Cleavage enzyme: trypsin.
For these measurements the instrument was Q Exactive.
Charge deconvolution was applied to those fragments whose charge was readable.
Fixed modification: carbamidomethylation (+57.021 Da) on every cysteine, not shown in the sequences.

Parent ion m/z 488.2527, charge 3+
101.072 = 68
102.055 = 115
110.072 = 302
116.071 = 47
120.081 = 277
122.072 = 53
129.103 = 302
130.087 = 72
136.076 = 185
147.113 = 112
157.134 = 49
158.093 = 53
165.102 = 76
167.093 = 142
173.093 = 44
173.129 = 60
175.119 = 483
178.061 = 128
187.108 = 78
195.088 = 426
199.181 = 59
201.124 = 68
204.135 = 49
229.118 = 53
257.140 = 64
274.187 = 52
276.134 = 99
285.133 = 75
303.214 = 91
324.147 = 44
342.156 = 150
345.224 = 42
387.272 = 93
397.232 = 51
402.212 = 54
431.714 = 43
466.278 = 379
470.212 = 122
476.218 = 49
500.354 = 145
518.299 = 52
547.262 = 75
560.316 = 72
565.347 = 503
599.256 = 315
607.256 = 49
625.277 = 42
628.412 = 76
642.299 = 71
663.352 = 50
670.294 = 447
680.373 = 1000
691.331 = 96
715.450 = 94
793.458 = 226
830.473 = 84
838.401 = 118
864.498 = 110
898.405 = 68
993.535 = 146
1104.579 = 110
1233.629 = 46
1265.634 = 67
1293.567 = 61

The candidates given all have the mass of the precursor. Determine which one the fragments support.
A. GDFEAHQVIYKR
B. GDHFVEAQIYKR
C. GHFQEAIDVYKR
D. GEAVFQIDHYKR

Select C (GHFQEAIDVYKR).

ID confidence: 99%
Assignments:
101.072 Imm-Q
102.055 Imm-E
110.072 Imm-H
120.081 Imm-F
136.076 Imm-Y
158.093 y1-NH3
167.093 a2
175.119 y1
195.088 b2
201.124 internal ID-CO
229.118 internal ID
257.140 internal HF-CO
276.134 internal FQ
285.133 internal HF
303.214 y2
324.147 b3-H2O
342.156 b3
397.232 y6^2
466.278 y3
470.212 b4
565.347 y4
599.256 b5
642.299 a6
663.352 y5-NH3
670.294 b6
680.373 y5
793.458 y6
864.498 y7
898.405 b8
993.535 y8
1104.579 y9-NH3